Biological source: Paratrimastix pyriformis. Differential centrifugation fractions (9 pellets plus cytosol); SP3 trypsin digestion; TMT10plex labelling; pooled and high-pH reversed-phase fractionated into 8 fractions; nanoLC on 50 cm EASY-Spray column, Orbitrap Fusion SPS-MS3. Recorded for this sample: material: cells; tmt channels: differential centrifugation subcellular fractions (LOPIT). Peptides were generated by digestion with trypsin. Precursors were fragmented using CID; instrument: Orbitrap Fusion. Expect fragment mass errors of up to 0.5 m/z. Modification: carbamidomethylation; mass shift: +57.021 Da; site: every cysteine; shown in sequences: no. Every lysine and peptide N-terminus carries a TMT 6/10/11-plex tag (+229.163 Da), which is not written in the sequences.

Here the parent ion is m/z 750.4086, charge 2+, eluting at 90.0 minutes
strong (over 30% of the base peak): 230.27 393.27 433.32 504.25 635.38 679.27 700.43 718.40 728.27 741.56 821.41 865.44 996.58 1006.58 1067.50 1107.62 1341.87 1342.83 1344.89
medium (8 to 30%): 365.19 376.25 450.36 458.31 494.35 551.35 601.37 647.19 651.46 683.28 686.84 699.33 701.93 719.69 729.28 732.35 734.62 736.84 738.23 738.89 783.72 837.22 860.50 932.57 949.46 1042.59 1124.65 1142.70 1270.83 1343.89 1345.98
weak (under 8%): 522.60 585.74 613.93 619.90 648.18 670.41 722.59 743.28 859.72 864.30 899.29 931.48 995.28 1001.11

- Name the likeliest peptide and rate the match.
    YTGQWMAGK [near certain, 99%]

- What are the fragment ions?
  741.56,prec-H2O++
1107.62,y8
433.32,y2
679.27,b4
821.41,y5
635.38,y4
865.44,b5
504.25,y3
996.58,b6
1067.50,b7
1006.58,y7
393.27,b1
551.35,b3
494.35,b2
1124.65,b8
365.19,a1
376.25,y1
949.46,y6
932.57,y6-NH3
931.48,y6-H2O